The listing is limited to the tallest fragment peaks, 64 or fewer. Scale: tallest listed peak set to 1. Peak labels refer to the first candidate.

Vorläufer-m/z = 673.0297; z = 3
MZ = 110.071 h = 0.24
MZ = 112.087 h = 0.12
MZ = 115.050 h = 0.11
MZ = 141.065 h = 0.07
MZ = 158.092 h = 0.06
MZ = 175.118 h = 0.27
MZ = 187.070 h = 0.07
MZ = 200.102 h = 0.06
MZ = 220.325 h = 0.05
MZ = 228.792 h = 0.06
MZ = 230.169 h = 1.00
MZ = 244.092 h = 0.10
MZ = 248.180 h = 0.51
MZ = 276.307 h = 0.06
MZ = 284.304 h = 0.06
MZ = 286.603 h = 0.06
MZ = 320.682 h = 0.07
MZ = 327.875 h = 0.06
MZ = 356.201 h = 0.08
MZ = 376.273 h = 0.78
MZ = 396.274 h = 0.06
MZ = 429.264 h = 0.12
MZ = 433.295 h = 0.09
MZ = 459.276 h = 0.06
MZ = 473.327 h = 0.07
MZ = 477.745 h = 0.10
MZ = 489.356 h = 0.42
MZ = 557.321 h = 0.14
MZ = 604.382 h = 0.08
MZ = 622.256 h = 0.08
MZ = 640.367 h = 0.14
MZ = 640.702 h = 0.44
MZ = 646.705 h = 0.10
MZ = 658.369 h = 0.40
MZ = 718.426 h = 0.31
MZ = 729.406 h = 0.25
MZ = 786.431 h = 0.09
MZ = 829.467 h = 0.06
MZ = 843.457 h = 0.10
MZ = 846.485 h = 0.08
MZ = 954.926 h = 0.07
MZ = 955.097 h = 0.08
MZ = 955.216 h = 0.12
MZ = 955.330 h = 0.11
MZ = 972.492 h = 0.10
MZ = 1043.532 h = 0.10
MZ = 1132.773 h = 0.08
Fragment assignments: internal-GG at 115.050 | internal-GE at 187.070 | internal-QA at 200.102 | intact tag at 230.169 | internal-GGE at 244.092 | y1 at 376.273 | b2 at 429.264 | y2 at 489.356 | b4 at 557.321 | y3 at 604.382 | b5-H2O at 640.367 | b5 at 658.369 | y4 at 718.426 | b6 at 729.406 | b7 at 786.431 | y5-NH3 at 829.467 | b8 at 843.457 | y5 at 846.485 | b9 at 972.492 | b10 at 1043.532
Candidate peptides:
  [TMT6plex]-AQAGTAGGEAQQNDIK[TMT6plex] [99%]
Modifications: a TMT 6/10/11-plex tag on the N-terminus and a TMT 6/10/11-plex tag on K16; Theoretical neutral mass: 2016.0642 Da

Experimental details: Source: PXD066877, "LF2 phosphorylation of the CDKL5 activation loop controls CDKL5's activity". The specimen is from Chlamydomonas reinhardtii. The sample: method: TMT 6-plex, Q Exactive Plus. For digestion, trypsin was used. Ions fragmented via HCD.